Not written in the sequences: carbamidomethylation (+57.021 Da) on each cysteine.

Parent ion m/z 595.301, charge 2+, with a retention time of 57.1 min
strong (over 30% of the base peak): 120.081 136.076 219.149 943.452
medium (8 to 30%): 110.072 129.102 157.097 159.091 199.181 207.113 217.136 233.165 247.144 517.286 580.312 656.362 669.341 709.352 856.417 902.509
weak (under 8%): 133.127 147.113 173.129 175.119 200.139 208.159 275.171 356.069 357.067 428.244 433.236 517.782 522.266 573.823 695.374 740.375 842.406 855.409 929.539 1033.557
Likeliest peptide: FVSFEFSAQK (confidence 99%)
Modified residues: none; Cleavages seen: 7 of 9; Source protein: 1-phosphatidylinositol 4,5-bisphosphate phosphodiesterase beta-2 (PLCB2, Q00722); Residues: 558-567; Species: Homo sapiens
Interpreted peaks:
immonium F: 120.081
a2: 219.149
y8: 943.452
y1-H2O: 129.102
b2: 247.144
y6: 709.352
y7: 856.417
y5: 580.312
y4: 433.236
y2: 275.171
y1: 147.113

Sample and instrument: The sample is from Homo sapiens. Experimental condition: extract: diGly (K-epsilon-GG) ubiquitin remnant enrichment; method: triplex SILAC (light/medium/heavy), basic reversed-phase fractionation, Q Exactive; silac mix: light DMSO, medium lenalidomide 1 uM, heavy lenalidomide 10 uM; fraction: 5. Enzyme: trypsin. Acquired with HCD fragmentation.